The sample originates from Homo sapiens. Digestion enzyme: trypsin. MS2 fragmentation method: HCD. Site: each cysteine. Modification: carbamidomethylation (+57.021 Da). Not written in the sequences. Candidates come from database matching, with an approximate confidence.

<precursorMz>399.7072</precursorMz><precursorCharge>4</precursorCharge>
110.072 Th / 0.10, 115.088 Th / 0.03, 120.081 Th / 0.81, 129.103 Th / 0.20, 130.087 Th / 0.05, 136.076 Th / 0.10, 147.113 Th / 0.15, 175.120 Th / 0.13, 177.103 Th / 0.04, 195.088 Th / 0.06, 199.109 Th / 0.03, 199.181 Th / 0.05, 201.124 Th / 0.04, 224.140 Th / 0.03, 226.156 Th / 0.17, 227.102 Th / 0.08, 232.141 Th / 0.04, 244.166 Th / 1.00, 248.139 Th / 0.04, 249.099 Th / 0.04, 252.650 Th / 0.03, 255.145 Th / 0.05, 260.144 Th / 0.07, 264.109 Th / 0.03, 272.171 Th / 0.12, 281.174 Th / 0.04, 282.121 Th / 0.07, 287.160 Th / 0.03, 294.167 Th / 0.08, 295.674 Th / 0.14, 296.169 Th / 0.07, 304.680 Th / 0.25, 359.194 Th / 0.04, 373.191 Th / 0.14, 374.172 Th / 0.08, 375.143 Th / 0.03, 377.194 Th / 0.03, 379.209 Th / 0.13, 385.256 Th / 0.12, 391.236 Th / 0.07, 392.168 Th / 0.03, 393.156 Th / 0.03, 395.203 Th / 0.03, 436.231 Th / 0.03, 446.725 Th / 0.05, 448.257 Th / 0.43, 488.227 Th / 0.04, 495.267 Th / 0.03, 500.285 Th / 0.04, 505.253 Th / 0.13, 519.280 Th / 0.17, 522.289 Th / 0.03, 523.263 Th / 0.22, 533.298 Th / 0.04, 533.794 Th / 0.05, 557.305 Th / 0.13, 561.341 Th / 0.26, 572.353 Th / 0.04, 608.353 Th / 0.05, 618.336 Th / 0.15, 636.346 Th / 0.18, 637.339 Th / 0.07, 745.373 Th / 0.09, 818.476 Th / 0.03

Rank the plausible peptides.
RHPQPEFFGDLPR
Estimated confidence: confident, 99%
Lower-ranked matches: none in contention

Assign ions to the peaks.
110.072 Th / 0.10 immonium H, 115.088 Th / 0.03 n/a, 120.081 Th / 0.81 immonium F, 129.103 Th / 0.20 n/a, 130.087 Th / 0.05 n/a, 136.076 Th / 0.10 n/a, 147.113 Th / 0.15 n/a, 175.120 Th / 0.13 y1, 177.103 Th / 0.04 n/a, 195.088 Th / 0.06 n/a, 199.109 Th / 0.03 n/a, 199.181 Th / 0.05 n/a, 201.124 Th / 0.04 n/a, 224.140 Th / 0.03 n/a, 226.156 Th / 0.17 n/a, 227.102 Th / 0.08 n/a, 232.141 Th / 0.04 n/a, 244.166 Th / 1.00 n/a, 248.139 Th / 0.04 n/a, 249.099 Th / 0.04 n/a, 252.650 Th / 0.03 n/a, 255.145 Th / 0.05 y2-NH3, 260.144 Th / 0.07 b4++, 264.109 Th / 0.03 n/a, 272.171 Th / 0.12 y2, 281.174 Th / 0.04 n/a, 282.121 Th / 0.07 n/a, 287.160 Th / 0.03 n/a, 294.167 Th / 0.08 b2, 295.674 Th / 0.14 n/a, 296.169 Th / 0.07 n/a, 304.680 Th / 0.25 n/a, 359.194 Th / 0.04 n/a, 373.191 Th / 0.14 b6++, 374.172 Th / 0.08 int(PEF), 375.143 Th / 0.03 n/a, 377.194 Th / 0.03 n/a, 379.209 Th / 0.13 n/a, 385.256 Th / 0.12 y3, 391.236 Th / 0.07 n/a, 392.168 Th / 0.03 n/a, 393.156 Th / 0.03 n/a, 395.203 Th / 0.03 p-H2O++++, 436.231 Th / 0.03 n/a, 446.725 Th / 0.05 b7++, 448.257 Th / 0.43 n/a, 488.227 Th / 0.04 n/a, 495.267 Th / 0.03 n/a, 500.285 Th / 0.04 y4, 505.253 Th / 0.13 n/a, 519.280 Th / 0.17 b4, 522.289 Th / 0.03 n/a, 523.263 Th / 0.22 n/a, 533.298 Th / 0.04 n/a, 533.794 Th / 0.05 n/a, 557.305 Th / 0.13 y5, 561.341 Th / 0.26 n/a, 572.353 Th / 0.04 n/a, 608.353 Th / 0.05 n/a, 618.336 Th / 0.15 n/a, 636.346 Th / 0.18 n/a, 637.339 Th / 0.07 n/a, 745.373 Th / 0.09 b6, 818.476 Th / 0.03 n/a
Apparently also in the isolation window: LQHGSILGFPK/3 at m/z 399.56, with 147.113: y1, 244.166: y2, 379.209: b3, 391.236: y3, 436.231: b4, 448.257: y4, 523.263: b5, 561.341: y5, 636.346: b6, 818.476: y8